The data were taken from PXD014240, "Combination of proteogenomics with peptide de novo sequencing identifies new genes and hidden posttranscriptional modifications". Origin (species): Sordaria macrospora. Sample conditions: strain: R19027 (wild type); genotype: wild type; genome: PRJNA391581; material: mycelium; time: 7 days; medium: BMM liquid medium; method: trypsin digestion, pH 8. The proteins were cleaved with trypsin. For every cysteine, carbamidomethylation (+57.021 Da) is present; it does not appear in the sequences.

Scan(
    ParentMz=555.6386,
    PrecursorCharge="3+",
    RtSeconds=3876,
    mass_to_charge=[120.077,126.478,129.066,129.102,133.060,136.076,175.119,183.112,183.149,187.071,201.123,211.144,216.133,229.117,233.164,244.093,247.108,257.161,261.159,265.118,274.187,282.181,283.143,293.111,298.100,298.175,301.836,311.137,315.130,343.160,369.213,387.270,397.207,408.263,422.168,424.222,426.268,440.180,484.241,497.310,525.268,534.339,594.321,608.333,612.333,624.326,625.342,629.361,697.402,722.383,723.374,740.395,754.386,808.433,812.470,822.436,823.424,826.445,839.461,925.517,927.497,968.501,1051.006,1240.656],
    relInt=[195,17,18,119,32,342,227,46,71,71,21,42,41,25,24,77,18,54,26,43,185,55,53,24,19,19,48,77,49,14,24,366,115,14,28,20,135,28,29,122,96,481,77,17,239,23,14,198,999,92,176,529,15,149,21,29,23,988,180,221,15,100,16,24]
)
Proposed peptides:
  KSPIADQVEYFLVR 99%
Modifications: none | Theoretical neutral mass: 1663.8934 Da | Precursor error: +0.4 ppm | Bonds covered: 11 of 13 | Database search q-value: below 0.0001 | Protein: Importin N-terminal domain-containing protein (SMACR_05388, A0A8S8ZIZ8) | Protein's organism: Sordaria macrospora | Observed mass: 1663.894 Da
Fragment annotation: immonium Y at 136.076 | y1 at 175.119 | int(PI-CO) at 183.149 | int(AD) at 187.071 | int(VE-CO) at 201.123 | int(PI) at 211.144 | b2 at 216.133 | int(VE) at 229.117 | int(FL-CO) at 233.164 | int(DQ) at 244.093 | y2-NH3 at 257.161 | int(FL) at 261.159 | int(EY-CO) at 265.118 | y2 at 274.187 | int(PIA) at 282.181 | int(YF-CO) at 283.143 | int(EY) at 293.111 | int(SPI) at 298.175 | int(YF) at 311.137 | int(ADQ) at 315.130 | int(DQV) at 343.160 | int(SPIA) at 369.213 | y3 at 387.270 | int(PIAD) at 397.207 | b4-H2O at 408.263 | int(EYF-H2O) at 422.168 | int(YFL) at 424.222 | b4 at 426.268 | int(EYF) at 440.180 | b5 at 497.310 | int(PIADQ) at 525.268 | y4 at 534.339 | b6-H2O at 594.321 | b6 at 612.333 | y5 at 697.402 | b7-H2O at 722.383 | b7-NH3 at 723.374 | b7 at 740.395 | y6-H2O at 808.433 | b8-NH3 at 822.436 | y6 at 826.445 | b8 at 839.461 | y7 at 925.517 | b9 at 968.501